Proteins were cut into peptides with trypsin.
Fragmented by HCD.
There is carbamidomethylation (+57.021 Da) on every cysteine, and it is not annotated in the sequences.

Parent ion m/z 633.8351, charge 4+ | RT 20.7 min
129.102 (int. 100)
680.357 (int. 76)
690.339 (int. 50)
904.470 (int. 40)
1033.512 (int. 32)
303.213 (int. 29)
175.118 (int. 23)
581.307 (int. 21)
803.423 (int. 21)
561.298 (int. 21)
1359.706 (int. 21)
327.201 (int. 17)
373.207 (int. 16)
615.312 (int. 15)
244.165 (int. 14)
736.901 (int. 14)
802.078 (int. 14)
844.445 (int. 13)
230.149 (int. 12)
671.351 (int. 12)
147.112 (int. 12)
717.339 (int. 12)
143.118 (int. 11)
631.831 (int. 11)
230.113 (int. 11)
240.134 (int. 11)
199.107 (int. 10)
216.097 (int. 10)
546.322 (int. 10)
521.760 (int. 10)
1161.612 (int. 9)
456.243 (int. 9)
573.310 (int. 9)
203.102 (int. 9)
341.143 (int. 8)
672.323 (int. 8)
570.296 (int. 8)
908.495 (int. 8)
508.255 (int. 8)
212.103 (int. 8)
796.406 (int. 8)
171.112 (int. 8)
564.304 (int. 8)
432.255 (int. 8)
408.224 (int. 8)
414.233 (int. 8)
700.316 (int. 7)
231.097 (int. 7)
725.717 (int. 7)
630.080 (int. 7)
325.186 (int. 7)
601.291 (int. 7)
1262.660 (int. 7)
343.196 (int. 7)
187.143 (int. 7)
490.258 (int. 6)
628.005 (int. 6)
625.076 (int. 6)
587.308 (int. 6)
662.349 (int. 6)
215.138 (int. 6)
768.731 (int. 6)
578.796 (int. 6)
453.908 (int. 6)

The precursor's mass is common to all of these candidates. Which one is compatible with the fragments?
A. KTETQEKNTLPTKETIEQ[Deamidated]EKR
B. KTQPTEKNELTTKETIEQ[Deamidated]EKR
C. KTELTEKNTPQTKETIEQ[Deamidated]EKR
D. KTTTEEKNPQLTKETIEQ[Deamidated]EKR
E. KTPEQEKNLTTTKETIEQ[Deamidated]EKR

KTETQEKNTLPTKETIEQ[Deamidated]EKR, labeled A. b and y ions matched: 22 for A, 15 for B, 14 for C, 14 for D and 16 for E.

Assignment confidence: high, 99%
Labelled peaks: {"171.112": "internal PT-28", "175.118": "y1", "187.143": "internal TL-28", "199.107": "internal PT", "203.102": "internal TE-28", "212.103": "internal TQ-18", "215.138": "internal TL", "216.097": "internal NT", "230.113": "internal TQ", "230.149": "b2", "231.097": "internal TE", "303.213": "y2", "327.201": "internal PTK", "432.255": "y3", "453.908": "y11(3+)", "456.243": "internal PTKE", "508.255": "y8-18(2+)", "521.760": "b9-18(2+)", "561.298": "y4", "578.796": "b10-17(2+)", "581.307": "y9(2+)", "587.308": "b10(2+)", "631.831": "y10(2+)", "671.351": "y11-18(2+)", "672.323": "y5-18", "680.357": "y11(2+)", "690.339": "y5", "700.316": "b6-17", "717.339": "b6", "736.901": "y12(2+)", "802.078": "y20(3+)", "803.423": "y6", "844.445": "y14(2+)", "904.470": "y7", "908.495": "y15(2+)", "1033.512": "y8", "1161.612": "y9", "1262.660": "y10", "1359.706": "y11"}